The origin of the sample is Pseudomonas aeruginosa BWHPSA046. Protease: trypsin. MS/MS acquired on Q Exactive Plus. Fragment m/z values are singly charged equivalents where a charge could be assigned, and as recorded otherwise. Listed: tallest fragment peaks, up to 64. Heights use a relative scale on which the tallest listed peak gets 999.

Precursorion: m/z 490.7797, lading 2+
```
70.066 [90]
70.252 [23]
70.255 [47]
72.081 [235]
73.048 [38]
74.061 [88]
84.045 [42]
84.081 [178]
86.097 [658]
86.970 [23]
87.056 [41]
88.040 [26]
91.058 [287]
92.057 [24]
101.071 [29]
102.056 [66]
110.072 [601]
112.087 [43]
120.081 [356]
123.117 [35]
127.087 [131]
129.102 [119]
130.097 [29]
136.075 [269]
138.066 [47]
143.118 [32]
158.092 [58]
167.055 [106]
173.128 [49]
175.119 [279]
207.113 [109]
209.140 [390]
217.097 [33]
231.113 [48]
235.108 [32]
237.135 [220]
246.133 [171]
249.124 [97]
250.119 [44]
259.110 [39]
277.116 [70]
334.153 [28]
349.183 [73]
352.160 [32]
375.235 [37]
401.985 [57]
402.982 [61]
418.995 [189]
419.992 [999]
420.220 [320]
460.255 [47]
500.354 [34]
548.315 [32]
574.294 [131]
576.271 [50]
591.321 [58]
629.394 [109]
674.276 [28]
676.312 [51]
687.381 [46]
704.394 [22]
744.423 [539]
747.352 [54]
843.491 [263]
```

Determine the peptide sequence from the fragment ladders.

A precursor at m/z 490.7797 with charge 2+ means a neutral mass of 979.545 Da.

Reading from the C-terminal end, the y series starts at water plus a proton (19.018):
y1 175.119: +156.101 = R
y ion 500.354: +325.235 = an unresolved gap
y ion 629.394: +129.040 = E
y ion 744.423: +115.029 = D
y ion 843.491: +99.068 = V
Remainder from the last y ion to MH+: 137.06 = H

b-ion series, N-terminus onward, starting at 1.007 (a proton):
b2 237.135: +236.128 = perhaps H + V (order unknown)
b3 352.160: +115.025 = D

These singly charged ions give only part of the sequence: HVDE<325.235>R.

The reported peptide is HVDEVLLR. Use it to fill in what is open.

325.235: VLL, 325.237 by calculation
Calculated mass 979.545 Da; observed 979.545 Da.

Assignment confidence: 0.99
Identified fragments: 175.119 (y(1)), 500.354 (y(4)), 629.394 (y(5)), 744.423 (y(6)), 843.491 (y(7)), 237.135 (b(2)), 352.160 (b(3)), 158.092 (y(1)-NH3), 334.153 (b(3)-H2O), 209.140 (a(2)), 72.081 (imm(V)), 84.045 (imm(E-H2O)), 86.097 (imm(L/I)), 88.040 (imm(D)), 102.056 (imm(E)), 110.072 (imm(H)), 112.087 (imm(R-NH3))